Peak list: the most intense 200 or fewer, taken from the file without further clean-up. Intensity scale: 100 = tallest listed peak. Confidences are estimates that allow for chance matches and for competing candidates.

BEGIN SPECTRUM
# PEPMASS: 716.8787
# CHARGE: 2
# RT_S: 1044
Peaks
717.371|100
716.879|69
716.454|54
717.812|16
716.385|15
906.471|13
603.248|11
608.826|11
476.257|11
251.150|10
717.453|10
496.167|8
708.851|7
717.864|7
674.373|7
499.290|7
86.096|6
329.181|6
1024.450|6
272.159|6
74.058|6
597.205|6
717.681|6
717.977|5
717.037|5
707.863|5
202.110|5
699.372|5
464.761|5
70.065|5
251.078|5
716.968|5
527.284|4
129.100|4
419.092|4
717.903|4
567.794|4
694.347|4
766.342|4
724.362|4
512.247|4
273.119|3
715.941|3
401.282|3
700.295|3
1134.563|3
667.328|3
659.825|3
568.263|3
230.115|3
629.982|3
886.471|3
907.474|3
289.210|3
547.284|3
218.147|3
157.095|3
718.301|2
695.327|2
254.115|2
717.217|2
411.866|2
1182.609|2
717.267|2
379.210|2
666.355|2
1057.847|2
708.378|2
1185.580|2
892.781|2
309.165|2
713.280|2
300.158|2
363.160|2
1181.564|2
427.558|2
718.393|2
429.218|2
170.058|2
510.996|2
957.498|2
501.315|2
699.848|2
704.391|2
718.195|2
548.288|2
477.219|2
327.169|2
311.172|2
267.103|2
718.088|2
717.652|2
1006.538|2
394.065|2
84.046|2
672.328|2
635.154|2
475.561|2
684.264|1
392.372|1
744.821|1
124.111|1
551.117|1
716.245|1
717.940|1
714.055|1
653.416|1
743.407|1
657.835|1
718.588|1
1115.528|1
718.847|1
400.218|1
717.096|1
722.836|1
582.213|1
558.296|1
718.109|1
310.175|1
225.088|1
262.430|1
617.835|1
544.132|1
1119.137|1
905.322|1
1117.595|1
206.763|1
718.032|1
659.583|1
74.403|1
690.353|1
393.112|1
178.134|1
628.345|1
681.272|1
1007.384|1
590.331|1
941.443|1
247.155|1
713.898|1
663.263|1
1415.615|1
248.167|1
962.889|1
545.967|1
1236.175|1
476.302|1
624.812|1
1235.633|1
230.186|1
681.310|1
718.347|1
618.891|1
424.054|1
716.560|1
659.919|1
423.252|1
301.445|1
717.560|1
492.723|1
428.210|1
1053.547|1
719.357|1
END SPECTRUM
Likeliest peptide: TPTQVYPVAPMTK (very high)
Molecular formula: C65H105N15O19S
Precursor error: -0.2 ppm
Cleavages seen: 9 of 12
Measured neutral mass: 1431.743 Da
Explained peaks: 476.257 y4, 547.284 y5, 743.407 y7, 906.471 y8, 617.835 y11++, 666.355 y12++, 300.158 b3, 428.210 b4, 527.284 b5, 690.353 b6, 886.471 b8, 957.498 b9, 1185.580 b11, 129.100 y1-H2O, 628.345 y6-H2O, 558.296 y10-H2O++, 608.826 y11-H2O++, 657.835 y12-NH3++, 672.328 b6-H2O, 272.159 a3, 400.218 a4, 499.290 a5, 707.863 p-H2O++, 708.378 p-NH3++, 716.879 p++, 311.172 internal TQV-H2O, 327.169 internal PTQ, 329.181 internal TQV, 70.065 P immonium, 548.288 y5 iso1, 907.474 y8 iso1

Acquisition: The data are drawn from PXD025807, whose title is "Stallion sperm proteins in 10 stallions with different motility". Derived from Equus caballus. Proteolysis: trypsin. Which fragmentation method? CID.